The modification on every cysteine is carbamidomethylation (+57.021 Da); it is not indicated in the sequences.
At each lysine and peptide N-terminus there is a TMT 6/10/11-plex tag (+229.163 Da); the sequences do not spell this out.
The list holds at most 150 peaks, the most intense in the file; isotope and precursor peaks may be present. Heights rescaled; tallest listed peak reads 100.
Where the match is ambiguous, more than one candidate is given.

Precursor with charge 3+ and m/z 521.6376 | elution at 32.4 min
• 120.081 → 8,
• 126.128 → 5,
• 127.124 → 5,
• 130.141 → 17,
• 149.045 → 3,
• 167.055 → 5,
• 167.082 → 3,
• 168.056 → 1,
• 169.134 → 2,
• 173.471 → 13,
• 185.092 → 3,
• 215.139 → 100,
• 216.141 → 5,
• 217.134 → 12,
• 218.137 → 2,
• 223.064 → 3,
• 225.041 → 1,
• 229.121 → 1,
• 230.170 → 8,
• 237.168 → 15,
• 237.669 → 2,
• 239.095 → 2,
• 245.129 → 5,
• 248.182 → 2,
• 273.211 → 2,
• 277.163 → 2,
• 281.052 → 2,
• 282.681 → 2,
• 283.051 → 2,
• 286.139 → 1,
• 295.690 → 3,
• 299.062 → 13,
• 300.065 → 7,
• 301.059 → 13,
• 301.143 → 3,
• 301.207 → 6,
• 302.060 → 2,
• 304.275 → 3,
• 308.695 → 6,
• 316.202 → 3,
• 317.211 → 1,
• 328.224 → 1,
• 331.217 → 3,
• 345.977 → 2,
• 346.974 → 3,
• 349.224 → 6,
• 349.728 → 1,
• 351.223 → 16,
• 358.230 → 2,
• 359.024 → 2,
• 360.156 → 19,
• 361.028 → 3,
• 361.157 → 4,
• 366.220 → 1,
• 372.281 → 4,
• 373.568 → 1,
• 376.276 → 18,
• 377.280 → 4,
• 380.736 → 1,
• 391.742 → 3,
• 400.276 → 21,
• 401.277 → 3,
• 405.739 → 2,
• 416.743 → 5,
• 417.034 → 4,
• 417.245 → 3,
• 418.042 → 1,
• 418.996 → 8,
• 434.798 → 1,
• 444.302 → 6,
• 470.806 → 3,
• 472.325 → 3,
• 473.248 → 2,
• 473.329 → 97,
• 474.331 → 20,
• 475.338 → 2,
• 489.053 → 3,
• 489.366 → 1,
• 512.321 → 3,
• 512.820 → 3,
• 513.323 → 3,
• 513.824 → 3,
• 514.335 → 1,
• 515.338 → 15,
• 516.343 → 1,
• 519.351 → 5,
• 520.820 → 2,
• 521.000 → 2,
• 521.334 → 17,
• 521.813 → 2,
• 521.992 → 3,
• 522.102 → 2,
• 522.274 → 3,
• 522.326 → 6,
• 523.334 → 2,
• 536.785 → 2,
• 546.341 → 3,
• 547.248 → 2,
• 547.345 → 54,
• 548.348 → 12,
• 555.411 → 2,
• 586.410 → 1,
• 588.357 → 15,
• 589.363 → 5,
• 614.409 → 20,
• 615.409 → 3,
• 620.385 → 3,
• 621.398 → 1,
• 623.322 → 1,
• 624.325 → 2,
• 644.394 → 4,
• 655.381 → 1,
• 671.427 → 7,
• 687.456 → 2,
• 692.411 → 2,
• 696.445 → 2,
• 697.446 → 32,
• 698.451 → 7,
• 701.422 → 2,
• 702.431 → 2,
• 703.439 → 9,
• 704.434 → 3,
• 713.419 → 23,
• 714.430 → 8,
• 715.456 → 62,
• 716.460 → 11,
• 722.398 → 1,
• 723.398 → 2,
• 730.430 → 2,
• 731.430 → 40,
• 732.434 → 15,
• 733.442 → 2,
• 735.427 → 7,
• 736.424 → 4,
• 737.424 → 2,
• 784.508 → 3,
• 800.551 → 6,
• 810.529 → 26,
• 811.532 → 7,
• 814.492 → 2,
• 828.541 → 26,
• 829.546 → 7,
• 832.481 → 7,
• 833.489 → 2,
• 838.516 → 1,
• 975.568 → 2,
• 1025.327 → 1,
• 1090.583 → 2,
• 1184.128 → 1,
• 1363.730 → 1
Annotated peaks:
ion	m/z
y1	376.276
y2	473.329
y2++	237.168
y3	588.357
y4	735.427
y5	832.481
y5++	416.743
b1	301.207
b2	400.276
b3	547.345
b4	644.394
b5	731.430
b8	1090.583
b5-H2O	713.419
a1	273.211
a2	372.281
a3	519.351
a5	703.439
int(PFD)	360.156
immonium F	120.081
cleaved tag	230.170
reporter ion	126.128
reporter ion	127.124
reporter ion	130.141
y2++ isotope	237.669
int(PFD) isotope	361.157
y1 isotope	377.280
b2 isotope	401.277
y5++ isotope	417.245
y2 isotope	474.331
y2 2nd isotope	475.338
b3 isotope	548.348
y3 isotope	589.363
b5 isotope	732.434
b5 2nd isotope	733.442
y5 isotope	833.489
Assignment: AVFPSPFDPK
ID confidence: very high
Elemental formula: C70[13C]8H117N13[15N]2O18 | Matched intensity: 42% | Bond coverage: 9 of 9 | Order not fixed by the main ion series: none

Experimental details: The biological source of the sample is Chlamydomonas reinhardtii. Experimental condition: material: extracellular vesicles from culture medium. The digest was prepared with trypsin. Which instrument and fragmentation? Orbitrap Fusion and HCD.